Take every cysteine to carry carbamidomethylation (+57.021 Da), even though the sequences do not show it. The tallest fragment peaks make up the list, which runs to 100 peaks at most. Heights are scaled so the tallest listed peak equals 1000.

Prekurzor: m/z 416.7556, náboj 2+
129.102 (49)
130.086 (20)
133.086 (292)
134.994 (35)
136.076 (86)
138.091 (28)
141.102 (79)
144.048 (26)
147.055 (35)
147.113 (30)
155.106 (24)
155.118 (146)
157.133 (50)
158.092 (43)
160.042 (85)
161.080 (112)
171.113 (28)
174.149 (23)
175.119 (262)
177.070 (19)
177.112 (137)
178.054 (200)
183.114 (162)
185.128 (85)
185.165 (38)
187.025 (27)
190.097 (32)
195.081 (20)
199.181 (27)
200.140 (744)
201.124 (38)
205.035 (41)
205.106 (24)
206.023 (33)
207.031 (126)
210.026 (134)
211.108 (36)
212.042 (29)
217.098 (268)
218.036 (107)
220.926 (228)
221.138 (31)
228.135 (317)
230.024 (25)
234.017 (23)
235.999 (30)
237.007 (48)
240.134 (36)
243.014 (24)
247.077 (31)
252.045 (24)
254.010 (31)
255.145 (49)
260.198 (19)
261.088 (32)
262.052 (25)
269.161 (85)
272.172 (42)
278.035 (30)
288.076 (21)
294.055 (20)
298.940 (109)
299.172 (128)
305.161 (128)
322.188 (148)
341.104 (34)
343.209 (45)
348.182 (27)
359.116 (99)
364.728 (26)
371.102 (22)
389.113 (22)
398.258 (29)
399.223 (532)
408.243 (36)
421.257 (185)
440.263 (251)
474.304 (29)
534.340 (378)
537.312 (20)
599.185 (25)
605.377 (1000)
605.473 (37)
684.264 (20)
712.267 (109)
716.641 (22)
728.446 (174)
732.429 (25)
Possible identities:
#1 NLALVFR | 0.98
Mods: none | Molecular formula: C39H65N11O9 | Theoretical neutral mass: 831.4967 Da | Error: -0.0 ppm | Matched intensity: 40% | Backbone bonds with an ion: 5 of 6 | Observed mass: 831.497 Da
Ion assignments:
y1 175.119
y2 322.188
y3 421.257
y4 534.340
y5 605.377
b2 228.135
b3 299.172
y1-17 158.092
y2-17 305.161
b2-17 211.108
a2 200.140
prec-17^2+ 408.243

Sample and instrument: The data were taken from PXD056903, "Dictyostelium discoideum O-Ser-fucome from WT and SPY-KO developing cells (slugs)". Sampled organism(s): Dictyostelium discoideum. O-fucosylated proteins of Dictyostelium discoideum slugs were captured by immunoprecipitation with anti-O-Ser-fucose antibodies. Wild-type AX3 was compared with a spy knockout lacking the O-fucosyltransferase, using three biological replicates with three technical replicates each. Conditions of this sample: strain: AX3; genotype: wild type; treatment: immunoprecipitation with anti-O-Ser-fucose antibody; extract: anti-FOS immunoprecipitate. Proteolysis: trypsin. Tandem mass spectra were obtained on Q Exactive Plus by means of HCD fragmentation.